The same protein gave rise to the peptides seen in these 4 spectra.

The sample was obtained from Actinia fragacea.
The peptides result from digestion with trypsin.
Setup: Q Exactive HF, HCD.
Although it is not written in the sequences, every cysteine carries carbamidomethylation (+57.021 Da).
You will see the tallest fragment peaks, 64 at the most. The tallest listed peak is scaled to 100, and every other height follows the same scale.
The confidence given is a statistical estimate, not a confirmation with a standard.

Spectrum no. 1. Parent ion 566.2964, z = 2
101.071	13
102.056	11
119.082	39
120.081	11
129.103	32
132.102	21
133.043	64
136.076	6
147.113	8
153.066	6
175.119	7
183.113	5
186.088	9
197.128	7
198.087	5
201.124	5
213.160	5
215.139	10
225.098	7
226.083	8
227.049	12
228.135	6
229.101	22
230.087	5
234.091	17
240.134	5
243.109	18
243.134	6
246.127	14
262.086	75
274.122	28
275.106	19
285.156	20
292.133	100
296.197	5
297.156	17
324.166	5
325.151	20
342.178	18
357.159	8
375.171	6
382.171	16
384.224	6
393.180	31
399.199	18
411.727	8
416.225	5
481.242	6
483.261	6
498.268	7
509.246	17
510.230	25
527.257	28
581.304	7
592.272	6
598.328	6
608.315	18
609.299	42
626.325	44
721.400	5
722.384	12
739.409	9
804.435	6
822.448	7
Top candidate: QNVGQVITCL
Probability correct: 0.99
What each peak is: 132.102 is y1, 292.133 is y2, 393.180 is y3, 243.109 is b2, 342.178 is b3, 399.199 is b4, 527.257 is b5, 626.325 is b6, 739.409 is b7, 274.122 is y2-H2O, 375.171 is y3-H2O, 225.098 is b2-H2O, 226.083 is b2-NH3, 324.166 is b3-H2O, 325.151 is b3-NH3, 382.171 is b4-NH3, 509.246 is b5-H2O, 510.230 is b5-NH3, 608.315 is b6-H2O, 609.299 is b6-NH3, 721.400 is b7-H2O, 722.384 is b7-NH3, 822.448 is b8-H2O, 101.071 is a1, 598.328 is a6, 186.088 is GQ internal, 197.128 is IT-H2O internal, 213.160 is VI internal, 215.139 is IT internal, 228.135 is QV internal, 234.091 is TC-CO internal, 262.086 is TC internal, 285.156 is VGQ internal, 384.224 is VGQV internal, 133.043 is Imm-C(cam)

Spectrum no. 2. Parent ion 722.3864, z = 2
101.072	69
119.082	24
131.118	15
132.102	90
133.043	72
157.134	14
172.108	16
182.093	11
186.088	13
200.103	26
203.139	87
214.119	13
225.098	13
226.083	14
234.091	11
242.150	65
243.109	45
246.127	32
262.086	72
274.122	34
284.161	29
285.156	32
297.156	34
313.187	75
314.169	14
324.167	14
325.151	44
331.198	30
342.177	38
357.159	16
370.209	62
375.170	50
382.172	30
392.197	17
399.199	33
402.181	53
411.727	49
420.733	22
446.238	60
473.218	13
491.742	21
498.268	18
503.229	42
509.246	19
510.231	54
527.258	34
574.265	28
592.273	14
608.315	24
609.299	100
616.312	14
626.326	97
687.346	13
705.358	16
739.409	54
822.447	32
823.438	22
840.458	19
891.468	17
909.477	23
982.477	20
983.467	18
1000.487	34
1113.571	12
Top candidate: QNVGQVITCLQAL
Probability correct: 0.99
What each peak is: 132.102 is y1, 203.139 is y2, 331.198 is y3, 705.358 is y6, 243.109 is b2, 342.177 is b3, 399.199 is b4, 527.258 is b5, 626.326 is b6, 739.409 is b7, 840.458 is b8, 1000.487 is b9, 1113.571 is b10, 313.187 is y3-H2O, 314.169 is y3-NH3, 687.346 is y6-H2O, 225.098 is b2-H2O, 226.083 is b2-NH3, 324.167 is b3-H2O, 325.151 is b3-NH3, 382.172 is b4-NH3, 509.246 is b5-H2O, 510.231 is b5-NH3, 608.315 is b6-H2O, 609.299 is b6-NH3, 822.447 is b8-H2O, 823.438 is b8-NH3, 982.477 is b9-H2O, 983.467 is b9-NH3, 101.072 is a1, 172.108 is QA-CO internal, 186.088 is GQ internal, 200.103 is QA internal, 214.119 is NV internal, 234.091 is TC-CO internal, 242.150 is LQ internal, 246.127 is CL-CO internal, 262.086 is TC internal, 274.122 is CL internal, 285.156 is VGQ internal, 357.159 is ITC-H2O internal, 375.170 is ITC internal, 402.181 is CLQ internal, 473.218 is CLQA internal, 503.229 is TCLQ internal, 133.043 is Imm-C(cam)

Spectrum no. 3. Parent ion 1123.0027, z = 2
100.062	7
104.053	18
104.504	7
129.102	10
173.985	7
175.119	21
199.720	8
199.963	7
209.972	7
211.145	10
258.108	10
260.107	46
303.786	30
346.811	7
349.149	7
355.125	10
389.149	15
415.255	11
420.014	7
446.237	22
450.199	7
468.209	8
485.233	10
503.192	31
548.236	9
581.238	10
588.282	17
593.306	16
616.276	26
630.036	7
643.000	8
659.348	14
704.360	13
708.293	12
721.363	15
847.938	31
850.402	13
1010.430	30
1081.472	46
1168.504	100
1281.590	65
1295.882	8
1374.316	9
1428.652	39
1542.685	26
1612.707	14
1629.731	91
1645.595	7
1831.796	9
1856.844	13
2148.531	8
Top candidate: MQENISNFLSACEQFGVDR
Probability correct: 0.99
What each peak is: 175.119 is y1, 446.237 is y4, 593.306 is y5, 721.363 is y6, 850.402 is y7, 1010.430 is y8, 1081.472 is y9, 1168.504 is y10, 1281.590 is y11, 1428.652 is y12, 1542.685 is y13, 1629.731 is y14, 1856.844 is y16, 260.107 is b2, 389.149 is b3, 503.192 is b4, 616.276 is b5, 1612.707 is y14-NH3, 588.282 is a5, 258.108 is QE internal, 349.149 is SNF internal, 485.233 is QENI internal, 104.053 is Imm-M

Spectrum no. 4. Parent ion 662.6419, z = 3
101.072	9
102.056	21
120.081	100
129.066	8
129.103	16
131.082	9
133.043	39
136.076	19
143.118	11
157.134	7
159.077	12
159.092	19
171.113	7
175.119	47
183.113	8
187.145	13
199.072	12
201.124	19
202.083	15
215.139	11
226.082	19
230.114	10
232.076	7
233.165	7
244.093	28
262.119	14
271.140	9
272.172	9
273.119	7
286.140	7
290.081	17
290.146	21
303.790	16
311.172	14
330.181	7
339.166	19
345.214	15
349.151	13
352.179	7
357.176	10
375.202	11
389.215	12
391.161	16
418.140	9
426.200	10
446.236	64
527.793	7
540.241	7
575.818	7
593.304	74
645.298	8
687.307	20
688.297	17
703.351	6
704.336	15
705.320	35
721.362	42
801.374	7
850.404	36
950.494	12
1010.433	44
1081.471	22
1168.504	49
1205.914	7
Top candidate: ENISNFLSACEQFGVDR
Probability correct: 0.99
What each peak is: 175.119 is y1, 290.146 is y2, 389.215 is y3, 446.236 is y4, 593.304 is y5, 721.362 is y6, 850.404 is y7, 1010.433 is y8, 1081.471 is y9, 1168.504 is y10, 244.093 is b2, 357.176 is b3, 705.320 is b6, 273.119 is y2-NH3, 703.351 is y6-H2O, 704.336 is y6-NH3, 352.179 is y6-H2O^2+, 226.082 is b2-H2O, 339.166 is b3-H2O, 426.200 is b4-H2O, 540.241 is b5-H2O, 687.307 is b6-H2O, 688.297 is b6-NH3, 801.374 is b7-NH3, 102.056 is a1, 131.082 is SA-CO internal, 159.077 is SA internal, 183.113 is IS-H2O internal, 201.124 is IS internal, 202.083 is SN internal, 232.076 is AC internal, 262.119 is NF internal, 290.081 is CE internal, 349.151 is SNF internal, 375.202 is NFL internal, 418.140 is CEQ internal, 101.072 is Imm-Q, 120.081 is Imm-F, 133.043 is Imm-C(cam)

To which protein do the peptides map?
Myophilin-like isoform X1 (LOC116302598, A0A6P8IMJ4, Actinia tenebrosa).

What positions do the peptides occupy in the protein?
MQENISNFLSACEQFGVDR (89-107), ENISNFLSACEQFGVDR (91-107), QNVGQVITCL (120-129), QNVGQVITCLQAL (120-132).

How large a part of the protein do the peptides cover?
Out of 171 residues, 32; that is 19%.